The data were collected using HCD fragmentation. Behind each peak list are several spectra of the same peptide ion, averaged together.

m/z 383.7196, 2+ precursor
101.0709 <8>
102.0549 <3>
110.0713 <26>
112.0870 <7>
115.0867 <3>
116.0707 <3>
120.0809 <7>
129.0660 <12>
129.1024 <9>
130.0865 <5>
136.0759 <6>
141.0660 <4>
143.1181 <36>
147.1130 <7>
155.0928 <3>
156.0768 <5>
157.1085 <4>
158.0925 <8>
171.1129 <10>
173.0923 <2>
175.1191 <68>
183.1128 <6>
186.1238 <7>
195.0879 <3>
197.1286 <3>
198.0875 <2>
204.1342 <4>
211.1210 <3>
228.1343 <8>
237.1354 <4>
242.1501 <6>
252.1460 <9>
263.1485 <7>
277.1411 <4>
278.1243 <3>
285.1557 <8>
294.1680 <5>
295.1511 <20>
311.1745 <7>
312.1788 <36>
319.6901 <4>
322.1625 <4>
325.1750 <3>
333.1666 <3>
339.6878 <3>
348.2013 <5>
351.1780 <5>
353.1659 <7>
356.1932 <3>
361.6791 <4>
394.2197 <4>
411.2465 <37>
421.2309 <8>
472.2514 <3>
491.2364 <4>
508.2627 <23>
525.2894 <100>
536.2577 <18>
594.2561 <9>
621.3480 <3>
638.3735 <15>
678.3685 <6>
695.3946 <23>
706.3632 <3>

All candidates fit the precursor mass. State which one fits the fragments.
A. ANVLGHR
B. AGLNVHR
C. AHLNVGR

B. Matches among the b and y ions: 5 for A, 12 for B and 3 for C.

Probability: 0.99
Peak identities: y4 (525.2894); y1 (175.1191); y3 (411.2465); y2 (312.1788); int. GL-CO (143.1181); immonium H (110.0713); y4-NH3 (508.2627); y6 (695.3946); y2-NH3 (295.1511); y5 (638.3735); b2 (129.0660); int. GL (171.1129); int. LN (228.1343); y1-NH3 (158.0925); int. GLN (285.1557); a2 (101.0709); immonium R-NH3 (112.0870); y5-NH3++ (311.1745); y4++ (263.1485); b3 (242.1501); y6-NH3 (678.3685); y2-H2O (294.1680); int. NVH (351.1780); y6++ (348.2013); y3-NH3 (394.2197); y5++ (319.6901); int. VH (237.1354); y1-H2O (157.1085); y5-NH3 (621.3480); y6-NH3++ (339.6878); b4 (356.1932)